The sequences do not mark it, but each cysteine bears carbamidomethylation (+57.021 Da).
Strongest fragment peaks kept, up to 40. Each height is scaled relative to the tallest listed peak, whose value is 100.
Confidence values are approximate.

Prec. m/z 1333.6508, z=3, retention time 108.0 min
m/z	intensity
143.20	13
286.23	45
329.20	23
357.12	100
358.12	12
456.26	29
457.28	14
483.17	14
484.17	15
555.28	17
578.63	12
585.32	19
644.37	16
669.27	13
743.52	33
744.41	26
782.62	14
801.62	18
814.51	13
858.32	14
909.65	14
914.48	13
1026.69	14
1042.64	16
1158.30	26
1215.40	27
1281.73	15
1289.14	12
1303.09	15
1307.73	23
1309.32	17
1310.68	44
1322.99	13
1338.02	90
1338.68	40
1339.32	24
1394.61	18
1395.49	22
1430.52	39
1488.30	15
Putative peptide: AVDAVQSEILDAIGGMDAEDQVAVDEAMIALDGTPNKAR
Probability: 0.90
Mods: none
Chemical formula: C167H276N46O63S2
Matched intensity: 56%
Bond coverage: 14 of 38
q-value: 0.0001
Source protein: Enolase (eno, A9W6G9)
Neutral mass: 3997.931 Da
Order taken from the database: A1-D3, Q6-L10, D11-A12, G15-M16, D17-V24, D25-M28, A30-L31, G33-T34, P35-R39
Marked peaks: y5 585.32, y7 743.52, y8 858.32, y10 1042.64, y11^2 578.63, y15^2 801.62, y23^2 1215.40, y25^2 1309.32, y26^2 1338.02, y27^2 1394.61, b3 286.23, b4 357.12, b5 456.26, b10 1026.69, y6-NH3 669.27, b13-H2O 1307.73, a2 143.20, a4 329.20, b4 13C 358.12

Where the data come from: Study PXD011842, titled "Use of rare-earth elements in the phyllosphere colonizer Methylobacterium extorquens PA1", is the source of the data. Sample origin: Methylorubrum extorquens PA1. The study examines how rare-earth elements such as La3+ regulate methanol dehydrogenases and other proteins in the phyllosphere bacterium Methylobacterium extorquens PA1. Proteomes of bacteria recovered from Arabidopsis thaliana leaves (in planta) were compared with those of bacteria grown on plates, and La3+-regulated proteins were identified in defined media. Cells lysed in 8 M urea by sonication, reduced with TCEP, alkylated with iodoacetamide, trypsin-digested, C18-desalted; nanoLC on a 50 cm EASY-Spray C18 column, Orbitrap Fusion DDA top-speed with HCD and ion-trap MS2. Conditions of this sample: strain: PA1; material: bacterial cells. Enzymatic digestion was performed using trypsin. Acquisition details: instrument Orbitrap Fusion, fragmentation HCD. Fragments were measured at unit resolution, so match them within 0.5 m/z.